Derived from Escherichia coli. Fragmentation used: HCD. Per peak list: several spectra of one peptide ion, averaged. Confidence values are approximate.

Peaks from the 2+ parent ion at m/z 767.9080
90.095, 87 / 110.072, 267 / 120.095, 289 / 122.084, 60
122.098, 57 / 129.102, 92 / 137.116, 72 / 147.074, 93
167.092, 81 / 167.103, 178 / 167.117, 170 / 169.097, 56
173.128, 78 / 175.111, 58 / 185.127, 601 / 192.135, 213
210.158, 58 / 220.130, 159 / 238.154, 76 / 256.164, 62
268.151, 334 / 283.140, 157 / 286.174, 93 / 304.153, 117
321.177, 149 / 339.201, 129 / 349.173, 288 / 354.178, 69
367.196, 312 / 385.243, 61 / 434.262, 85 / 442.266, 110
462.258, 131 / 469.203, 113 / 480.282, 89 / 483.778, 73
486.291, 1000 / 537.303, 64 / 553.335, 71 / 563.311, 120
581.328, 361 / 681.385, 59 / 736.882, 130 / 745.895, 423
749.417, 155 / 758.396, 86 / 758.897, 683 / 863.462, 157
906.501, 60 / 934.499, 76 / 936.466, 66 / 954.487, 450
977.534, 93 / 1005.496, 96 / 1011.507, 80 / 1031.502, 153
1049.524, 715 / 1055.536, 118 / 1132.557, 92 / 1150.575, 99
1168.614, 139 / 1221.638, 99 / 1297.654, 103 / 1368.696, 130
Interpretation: R[+10.0083]AEITPANADTVTR[+10.0083] - high
Formula: C50[13C]12H107N13[15N]8O23 | Intensity explained: 59% | Bonds covered: 12 of 13 | Order taken from the database: P6-A7
Marked peaks:
  486.291 y4
  1049.524 b10
  758.897 parent-H2O²⁺
  185.127 y1
  954.487 y9
  581.328 b5
  367.196 b3
  167.117 y1-H2O
  863.462 b8
  283.140 internal PAN
  749.417 b7
  1168.614 y11
  1368.696 y13
  339.201 a3
  563.311 b5-H2O
  1055.536 y10
  469.203 internal PANAD
  1297.654 y12
  1150.575 b11
  286.174 y2
  1132.557 b11-H2O
  480.282 b4
  934.499 b9
  238.154 b2
  553.335 a5
  354.178 internal PANA
  385.243 y3
  906.501 a9
  210.158 a2
  169.097 internal PA